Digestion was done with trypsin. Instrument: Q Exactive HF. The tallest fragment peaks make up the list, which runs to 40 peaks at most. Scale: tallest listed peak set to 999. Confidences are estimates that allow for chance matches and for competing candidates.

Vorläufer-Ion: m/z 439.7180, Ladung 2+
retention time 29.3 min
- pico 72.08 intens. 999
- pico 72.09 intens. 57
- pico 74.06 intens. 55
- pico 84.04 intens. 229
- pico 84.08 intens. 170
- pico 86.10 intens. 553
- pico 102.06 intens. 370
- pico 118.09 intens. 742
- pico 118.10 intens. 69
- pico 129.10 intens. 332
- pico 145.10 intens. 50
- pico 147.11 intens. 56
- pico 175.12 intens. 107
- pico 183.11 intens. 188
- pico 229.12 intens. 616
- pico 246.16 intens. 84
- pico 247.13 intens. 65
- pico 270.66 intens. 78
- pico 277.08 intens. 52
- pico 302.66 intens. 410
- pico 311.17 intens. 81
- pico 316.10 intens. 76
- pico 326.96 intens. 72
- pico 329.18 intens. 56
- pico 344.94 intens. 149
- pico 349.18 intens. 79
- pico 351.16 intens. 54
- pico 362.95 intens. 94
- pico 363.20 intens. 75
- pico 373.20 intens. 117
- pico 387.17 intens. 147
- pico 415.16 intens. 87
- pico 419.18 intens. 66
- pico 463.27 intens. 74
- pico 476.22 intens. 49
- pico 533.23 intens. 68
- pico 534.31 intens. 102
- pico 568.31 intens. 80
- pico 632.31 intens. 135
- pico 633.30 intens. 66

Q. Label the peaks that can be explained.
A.
imm V	72.08
imm E-H2O	84.04
imm K-NH3	84.08
imm E	102.06
y1	118.09
b2-NH3	183.11
y2-H2O	229.12
y2	247.13
internal EM(+15.99)	277.08
b3-H2O	311.17
b3	329.18
b4	476.22
b5	533.23
b6-CH4SO	568.31
b6	632.31

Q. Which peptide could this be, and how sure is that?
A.
1. AKEM(+15.99)GVEV	0.99

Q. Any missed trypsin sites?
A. missed=1; after K2.

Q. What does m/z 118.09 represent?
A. m/z 118.09, ion y1, the last residue (V), charge 1+.

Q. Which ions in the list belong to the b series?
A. b3, b4, b5 and b6.